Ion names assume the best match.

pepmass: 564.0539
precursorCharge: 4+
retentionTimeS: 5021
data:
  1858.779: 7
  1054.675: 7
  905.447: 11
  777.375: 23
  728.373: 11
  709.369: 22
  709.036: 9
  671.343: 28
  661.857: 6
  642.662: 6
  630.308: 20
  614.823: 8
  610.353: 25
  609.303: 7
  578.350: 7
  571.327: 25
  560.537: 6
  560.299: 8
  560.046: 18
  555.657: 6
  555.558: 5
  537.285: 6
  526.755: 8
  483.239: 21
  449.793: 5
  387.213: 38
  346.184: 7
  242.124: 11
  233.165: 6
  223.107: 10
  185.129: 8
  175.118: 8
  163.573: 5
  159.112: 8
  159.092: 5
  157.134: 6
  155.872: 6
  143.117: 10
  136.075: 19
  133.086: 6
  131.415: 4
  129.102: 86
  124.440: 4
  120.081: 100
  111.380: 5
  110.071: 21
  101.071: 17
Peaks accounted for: 175.118 y1 +R | 346.184 y3 +NG | 483.239 y4 +H | 242.124 y4++ | 630.308 y5 +F | 777.375 y6 +F | 526.755 y8++ +FQ | 609.303 y15+++ | 671.343 y17+++ +SV | 709.036 y18+++ +L | 101.071 imm(Q) | 110.071 imm(H) | 120.081 imm(F)
Possible identities: {"KLSVQGFKEALFQFFHNGR": "99%"}
Calculated monoisotopic mass: 2252.1855 Da; Backbone bonds with an ion: 9 of 18; From protein: Inositol hexakisphosphate kinase 2 (IP6K2, Q9UHH9); Position in protein: 279-297; Organism: Homo sapiens

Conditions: Species sampled: Homo sapiens. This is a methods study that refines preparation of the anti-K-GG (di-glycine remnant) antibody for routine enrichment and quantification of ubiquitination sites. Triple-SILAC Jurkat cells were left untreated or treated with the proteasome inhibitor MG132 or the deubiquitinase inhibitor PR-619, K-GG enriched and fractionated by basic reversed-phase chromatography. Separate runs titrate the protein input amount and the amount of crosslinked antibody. Experimental condition: extract: K-GG peptide immunoprecipitation; dose: 5 mg protein input. Proteolysis was carried out with trypsin. Fragmentation mode: HCD.